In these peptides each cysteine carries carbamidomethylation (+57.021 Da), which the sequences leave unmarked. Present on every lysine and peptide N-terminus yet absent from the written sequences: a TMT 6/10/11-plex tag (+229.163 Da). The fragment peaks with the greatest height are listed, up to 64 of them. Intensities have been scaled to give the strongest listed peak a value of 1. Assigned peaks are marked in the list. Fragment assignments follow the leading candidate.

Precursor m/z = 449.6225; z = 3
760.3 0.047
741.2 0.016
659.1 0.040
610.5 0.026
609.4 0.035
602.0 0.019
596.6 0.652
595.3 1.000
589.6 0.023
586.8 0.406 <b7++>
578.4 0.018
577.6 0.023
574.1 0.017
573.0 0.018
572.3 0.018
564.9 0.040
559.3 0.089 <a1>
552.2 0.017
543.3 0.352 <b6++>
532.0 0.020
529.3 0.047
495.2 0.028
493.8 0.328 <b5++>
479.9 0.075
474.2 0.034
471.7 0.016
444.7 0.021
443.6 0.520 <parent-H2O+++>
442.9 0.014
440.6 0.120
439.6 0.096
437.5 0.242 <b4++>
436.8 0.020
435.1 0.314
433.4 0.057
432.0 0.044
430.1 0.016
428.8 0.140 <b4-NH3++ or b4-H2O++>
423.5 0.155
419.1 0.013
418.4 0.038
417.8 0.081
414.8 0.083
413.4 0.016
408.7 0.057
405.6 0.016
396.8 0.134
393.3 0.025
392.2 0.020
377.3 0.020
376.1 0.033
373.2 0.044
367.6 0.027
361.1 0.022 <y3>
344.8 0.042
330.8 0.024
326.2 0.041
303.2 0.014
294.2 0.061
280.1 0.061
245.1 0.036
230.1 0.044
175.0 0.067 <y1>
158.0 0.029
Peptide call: KTGQLVSR
Confidence: confident
PTMs: only the fixed ones
Elemental formula: C53[13C]8H109N15[15N]2O16
Matched intensity: 35%
Cleavages seen: 4 of 7
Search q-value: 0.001
From protein: Mitochondrial potassium channel ATP-binding subunit (Abcb8, Q9CXJ4)
Location: 229-236
Protein's organism: Mus musculus
Residues whose order the peaks leave open: K1-Q4

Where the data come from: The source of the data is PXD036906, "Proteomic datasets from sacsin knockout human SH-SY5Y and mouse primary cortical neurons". The material is from Mus musculus. Digestion enzyme: trypsin. The technique used to fragment the peptides was CID. Fragment masses are of low resolution, good to about 0.5 m/z.